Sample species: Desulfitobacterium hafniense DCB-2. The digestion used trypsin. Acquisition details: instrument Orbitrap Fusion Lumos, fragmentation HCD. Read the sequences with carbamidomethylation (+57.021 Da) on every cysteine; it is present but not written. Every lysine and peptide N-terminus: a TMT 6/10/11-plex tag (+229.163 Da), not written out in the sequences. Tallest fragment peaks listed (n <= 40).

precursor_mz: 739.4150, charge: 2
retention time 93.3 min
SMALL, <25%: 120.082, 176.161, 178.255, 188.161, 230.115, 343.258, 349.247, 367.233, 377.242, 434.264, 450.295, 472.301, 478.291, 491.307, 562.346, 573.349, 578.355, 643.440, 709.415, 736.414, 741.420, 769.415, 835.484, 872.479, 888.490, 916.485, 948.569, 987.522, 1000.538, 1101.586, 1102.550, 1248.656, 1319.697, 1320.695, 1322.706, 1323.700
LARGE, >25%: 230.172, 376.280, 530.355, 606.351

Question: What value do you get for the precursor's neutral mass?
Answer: By the relation M = (m/z − 1.00728) × 2, M is 1476.815 Da.

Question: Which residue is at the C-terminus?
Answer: Lysine, written K.

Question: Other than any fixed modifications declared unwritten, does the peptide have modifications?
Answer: No reportable modification.

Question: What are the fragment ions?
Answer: 376.280 [y1 +K], 491.307 [y2 +D], 562.346 [y3 +A], 709.415 [y4 +F], 872.479 [y5 +Y], 1000.538 [y6 +Q], 1101.586 [y7 +T], 377.242 [b1 +F], 478.291 [b2 +T], 606.351 [b3 +Q], 769.415 [b4 +Y], 916.485 [b5 +F], 987.522 [b6 +A], 1102.550 [b7 +D], 349.247 [a1], 450.295 [a2], 578.355 [a3], 741.420 [a4], 888.490 [a5], 230.115 [int TQ], 120.082 [F immonium], 230.172 [whole tag]

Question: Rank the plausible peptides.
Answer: FTQYFADK
Estimated probability: 0.99
Other candidates: none in contention

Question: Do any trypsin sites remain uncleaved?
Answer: Missed cleavages: none.

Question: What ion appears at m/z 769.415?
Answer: Identity of m/z 769.415: b4 - the first 4 residues (FTQY), charge 1+.